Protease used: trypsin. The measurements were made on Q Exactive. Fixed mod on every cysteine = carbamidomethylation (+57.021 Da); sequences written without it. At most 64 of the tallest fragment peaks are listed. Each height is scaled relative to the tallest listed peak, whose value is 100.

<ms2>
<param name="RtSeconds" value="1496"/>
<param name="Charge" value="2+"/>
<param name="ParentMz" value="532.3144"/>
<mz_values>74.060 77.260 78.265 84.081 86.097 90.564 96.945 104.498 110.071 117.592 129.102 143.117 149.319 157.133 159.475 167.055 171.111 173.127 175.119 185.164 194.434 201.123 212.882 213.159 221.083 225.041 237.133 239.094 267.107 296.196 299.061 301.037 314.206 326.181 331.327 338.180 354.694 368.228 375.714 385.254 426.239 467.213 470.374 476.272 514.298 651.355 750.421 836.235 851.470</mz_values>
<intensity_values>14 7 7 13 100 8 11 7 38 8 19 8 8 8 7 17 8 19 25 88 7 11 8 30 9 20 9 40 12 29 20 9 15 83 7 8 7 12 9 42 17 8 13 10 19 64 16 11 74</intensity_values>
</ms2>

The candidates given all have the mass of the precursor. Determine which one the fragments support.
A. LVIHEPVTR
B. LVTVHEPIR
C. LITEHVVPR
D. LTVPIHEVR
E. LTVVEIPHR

B.

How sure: very high
Marked peaks: imm(T) (74.060) | imm(L/I) (86.097) | imm(H) (110.071) | internal-VT-CO (173.127) | y1 (175.119) | a2 (185.164) | internal-VT (201.123) | b2 (213.159) | internal-VH (237.133) | internal-HE (267.107) | b3-H2O (296.196) | b3 (314.206) | y5 2+ (326.181) | internal-TVH (338.180) | y3-NH3 (368.228) | y6 2+ (375.714) | y3 (385.254) | y7 2+ (426.239) | y4 (514.298) | y5 (651.355) | y6 (750.421) | y7 (851.470)